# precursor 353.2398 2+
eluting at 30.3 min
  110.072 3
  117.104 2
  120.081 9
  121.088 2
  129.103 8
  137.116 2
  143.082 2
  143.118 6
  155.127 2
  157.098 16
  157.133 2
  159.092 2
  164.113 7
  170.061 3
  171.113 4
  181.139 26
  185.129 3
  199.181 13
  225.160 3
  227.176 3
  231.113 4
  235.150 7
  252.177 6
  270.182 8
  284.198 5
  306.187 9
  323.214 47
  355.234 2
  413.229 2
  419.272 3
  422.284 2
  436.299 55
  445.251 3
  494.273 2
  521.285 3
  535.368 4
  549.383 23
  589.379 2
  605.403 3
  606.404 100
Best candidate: VGLIAAR(+6)
Confidence: 99%
Chemical formula: C25[13C]6H58N10O8 | Monoisotopic mass: 704.4640 Da | Error: +1.4 ppm | Explained intensity: 88% | Bond coverage: 6 of 6 | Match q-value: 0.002 | From protein: Large ribosomal subunit protein uL2 (RPL8, P62917) | Position in protein: 235-241
Ion assignments:
181.139 → y1
252.177 → y2
323.214 → y3
436.299 → y4
549.383 → y5
606.404 → y6
157.098 → b2
270.182 → b3
164.113 → y1-NH3
235.150 → y2-NH3
306.187 → y3-NH3
419.272 → y4-NH3
589.379 → y6-NH3
129.103 → a2
143.082 → int AA
143.118 → int GL-CO
157.133 → int IA-CO
171.113 → int GL
185.129 → int IA
199.181 → int LI-CO
227.176 → int LI
284.198 → int GLI
355.234 → int GLIA

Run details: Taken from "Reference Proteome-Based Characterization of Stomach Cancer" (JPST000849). The sample analysed here came from Homo sapiens. The sample: strain: MKN-74; material: cells; health: stomach cancer; fraction: fraction 7. The enzyme used for digestion was trypsin. Spectra were recorded on Q Exactive using HCD fragmentation.